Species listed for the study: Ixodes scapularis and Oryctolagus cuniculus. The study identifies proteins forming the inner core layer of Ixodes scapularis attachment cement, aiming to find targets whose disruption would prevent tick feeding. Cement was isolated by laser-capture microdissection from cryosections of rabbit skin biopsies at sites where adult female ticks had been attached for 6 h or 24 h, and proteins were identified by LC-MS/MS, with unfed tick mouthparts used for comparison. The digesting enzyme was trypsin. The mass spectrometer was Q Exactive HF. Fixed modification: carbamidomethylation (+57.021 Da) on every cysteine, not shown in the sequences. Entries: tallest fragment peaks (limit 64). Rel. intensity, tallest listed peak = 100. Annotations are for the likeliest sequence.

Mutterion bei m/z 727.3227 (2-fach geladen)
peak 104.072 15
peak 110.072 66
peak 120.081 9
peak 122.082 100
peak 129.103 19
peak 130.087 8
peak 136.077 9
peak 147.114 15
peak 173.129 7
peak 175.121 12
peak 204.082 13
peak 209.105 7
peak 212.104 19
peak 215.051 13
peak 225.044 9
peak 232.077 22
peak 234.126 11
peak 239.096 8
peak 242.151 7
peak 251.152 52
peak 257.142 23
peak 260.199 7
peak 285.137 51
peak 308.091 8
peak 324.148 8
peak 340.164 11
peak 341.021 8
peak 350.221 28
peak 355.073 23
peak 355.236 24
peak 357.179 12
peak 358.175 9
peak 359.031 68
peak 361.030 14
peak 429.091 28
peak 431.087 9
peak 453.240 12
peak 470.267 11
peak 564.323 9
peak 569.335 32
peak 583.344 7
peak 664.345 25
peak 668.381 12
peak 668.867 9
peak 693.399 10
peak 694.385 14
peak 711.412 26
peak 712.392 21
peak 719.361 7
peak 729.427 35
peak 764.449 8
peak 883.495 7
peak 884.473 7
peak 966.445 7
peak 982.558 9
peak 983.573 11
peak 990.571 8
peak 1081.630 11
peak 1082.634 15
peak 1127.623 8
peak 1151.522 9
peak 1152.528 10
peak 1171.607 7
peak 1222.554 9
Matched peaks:
147.114  y1
260.199  y2
966.445  y8
1151.522  y10
1222.554  y11
232.077  b2
129.103  y1-H2O
130.087  y1-NH3
204.082  a2
120.081  imm F
1152.528  y10 iso1
Top candidate: ACAGQEDEEGFIK
Estimated confidence: fairly confident, 90%
Theoretical neutral mass: 1452.6191 Da
Precursor mass error: +8.1 ppm
Cleavages seen: 5 of 12